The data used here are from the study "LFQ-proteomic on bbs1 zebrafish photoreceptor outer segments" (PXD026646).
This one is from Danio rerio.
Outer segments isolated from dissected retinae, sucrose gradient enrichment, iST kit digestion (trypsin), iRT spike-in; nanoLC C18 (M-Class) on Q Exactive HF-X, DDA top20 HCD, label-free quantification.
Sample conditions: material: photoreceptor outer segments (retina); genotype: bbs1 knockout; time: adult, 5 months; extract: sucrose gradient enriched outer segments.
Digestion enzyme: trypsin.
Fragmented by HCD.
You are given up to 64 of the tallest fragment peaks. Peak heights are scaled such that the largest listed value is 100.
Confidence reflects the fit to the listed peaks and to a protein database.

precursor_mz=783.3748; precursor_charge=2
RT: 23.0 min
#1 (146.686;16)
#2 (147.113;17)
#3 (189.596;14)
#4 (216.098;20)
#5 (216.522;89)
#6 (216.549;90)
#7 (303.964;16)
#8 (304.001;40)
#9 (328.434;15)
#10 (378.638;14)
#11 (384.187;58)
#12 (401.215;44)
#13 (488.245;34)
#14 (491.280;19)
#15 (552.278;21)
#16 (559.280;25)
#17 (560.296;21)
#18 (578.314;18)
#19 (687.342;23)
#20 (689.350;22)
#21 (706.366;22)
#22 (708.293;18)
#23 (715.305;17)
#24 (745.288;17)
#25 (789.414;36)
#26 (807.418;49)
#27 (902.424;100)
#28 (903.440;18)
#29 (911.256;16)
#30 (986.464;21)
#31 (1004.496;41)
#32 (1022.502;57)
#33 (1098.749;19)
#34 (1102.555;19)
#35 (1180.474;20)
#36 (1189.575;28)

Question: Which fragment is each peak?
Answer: y3 +PER 401.22, y4 +S 488.25, y5 +A 559.28, y6 +Q 687.34, y8 +SQ 902.42, y10 +SI 1102.56, y11 +S 1189.58, y3-NH3 384.19

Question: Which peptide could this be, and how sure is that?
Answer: TSSTSSISQQASPER
P(correct): 99%
Competing matches: none in contention

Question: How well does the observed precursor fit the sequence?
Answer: Calculated m/z 783.3737 implies an error of +1.4 ppm.